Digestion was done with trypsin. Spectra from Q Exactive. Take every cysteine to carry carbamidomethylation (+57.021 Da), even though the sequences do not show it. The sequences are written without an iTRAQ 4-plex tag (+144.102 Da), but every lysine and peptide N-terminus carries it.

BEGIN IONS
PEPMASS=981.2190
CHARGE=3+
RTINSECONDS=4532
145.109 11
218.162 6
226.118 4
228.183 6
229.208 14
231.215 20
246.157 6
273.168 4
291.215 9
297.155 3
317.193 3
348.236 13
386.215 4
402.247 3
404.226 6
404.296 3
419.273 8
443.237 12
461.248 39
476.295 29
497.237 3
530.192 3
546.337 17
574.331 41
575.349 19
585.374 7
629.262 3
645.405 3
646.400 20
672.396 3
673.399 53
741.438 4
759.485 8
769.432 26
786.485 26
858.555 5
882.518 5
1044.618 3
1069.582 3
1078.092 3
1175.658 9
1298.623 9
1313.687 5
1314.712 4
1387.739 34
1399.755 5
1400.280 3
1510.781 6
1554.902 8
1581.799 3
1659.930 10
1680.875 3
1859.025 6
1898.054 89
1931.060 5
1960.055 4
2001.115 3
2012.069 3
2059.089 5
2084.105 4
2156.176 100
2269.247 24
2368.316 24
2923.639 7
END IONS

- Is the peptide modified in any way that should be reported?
  The answer is no.

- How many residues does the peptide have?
  Residues: 27.

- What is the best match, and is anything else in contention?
  * TASGIVLPGAAAEKPDMGEVIAVGAGK (confidence 0.99)

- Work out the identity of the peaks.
  145.109 cleaved tag | 218.162 a1 | 226.118 int PGA | 246.157 b1 | 291.215 y1 | 297.155 int PGAA | 317.193 b2 | 348.236 y2 | 386.215 b3-H2O | 402.247 y3-NH3 | 404.226 b3 | 419.273 y3 | 443.237 b4-H2O | 461.248 b4 | 476.295 y4 | 497.237 int PGAAAE | 530.192 int PDMGE | 546.337 a5 | 574.331 b5 | 629.262 int PDMGEV | 645.405 a6 | 646.400 y6 | 673.399 b6 | 759.485 y7 | 786.485 b7 | 858.555 y8 | 1044.618 y10 | 1069.582 y20-H2O^2 | 1175.658 y11 | 1387.739 y13 | 1554.902 b14 | 1659.930 y14 | 1931.060 y17 | 2084.105 b19 | 2156.176 y20 | 2269.247 y21 | 2368.316 y22

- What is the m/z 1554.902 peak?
  The signal at m/z 1554.902 is annotated b14: the first 14 residues (TASGIVLPGAAAEK), charge 1+.

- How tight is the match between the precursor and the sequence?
  From the calculated m/z, 981.2179, an error of +1.1 ppm follows.

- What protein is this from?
  Co-chaperonin GroES (groES, P77913), residues 21 to 47.

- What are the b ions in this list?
  b1, b2, b3, b4, b5, b6, b7, b14 and b19.